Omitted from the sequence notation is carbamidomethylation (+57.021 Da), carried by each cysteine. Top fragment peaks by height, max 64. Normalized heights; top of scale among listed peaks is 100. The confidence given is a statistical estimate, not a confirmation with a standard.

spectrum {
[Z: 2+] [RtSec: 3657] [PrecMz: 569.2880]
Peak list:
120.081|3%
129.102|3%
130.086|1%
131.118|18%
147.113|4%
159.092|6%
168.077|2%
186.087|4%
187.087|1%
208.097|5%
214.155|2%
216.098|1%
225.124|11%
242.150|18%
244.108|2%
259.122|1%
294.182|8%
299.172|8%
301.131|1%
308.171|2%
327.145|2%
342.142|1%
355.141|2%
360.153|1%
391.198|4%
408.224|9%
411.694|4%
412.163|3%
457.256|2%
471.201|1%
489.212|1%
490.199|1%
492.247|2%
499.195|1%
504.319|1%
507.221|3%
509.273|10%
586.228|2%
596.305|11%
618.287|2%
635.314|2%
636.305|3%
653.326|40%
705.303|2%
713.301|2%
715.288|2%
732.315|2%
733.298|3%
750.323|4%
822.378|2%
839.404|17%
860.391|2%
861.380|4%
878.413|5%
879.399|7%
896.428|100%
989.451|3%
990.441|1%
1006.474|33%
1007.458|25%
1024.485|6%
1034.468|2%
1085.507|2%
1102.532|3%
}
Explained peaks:
147.113,y1
294.182,y2
408.224,y3
509.273,y4
596.305,y5
653.326,y6
839.404,y7
896.428,y8
1024.485,y9
242.150,b2
299.172,b3
129.102,y1-18
130.086,y1-17
391.198,y3-17
492.247,y4-17
635.314,y6-18
636.305,y6-17
822.378,y7-17
411.694,y7-17(2+)
878.413,y8-18
879.399,y8-17
1006.474,y9-18
1007.458,y9-17
225.124,b2-17
214.155,a2
186.087,internal QG
216.098,internal TN
244.108,internal GW
301.131,internal GWG
360.153,internal GSTN
120.081,Imm-F
159.092,Imm-W
Hits: {"IQGWGSTNFK": 0.99}
PTMs: none
Monoisotopic mass: 1136.5615 Da
Precursor error: -0.0 ppm
Intensity explained: 81%
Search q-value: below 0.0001
Measured neutral mass: 1136.561 Da
Residues whose order the peaks leave open: none

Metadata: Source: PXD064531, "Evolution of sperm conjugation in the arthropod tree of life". Conditions of this sample: organism: Cuerna striata; material: spermatostyles (pooled from several males); extract: SDS-PAGE gel slice, in-gel tryptic digest; fraction: gel slice 4. Digestion: trypsin. Run on Orbitrap Fusion Lumos.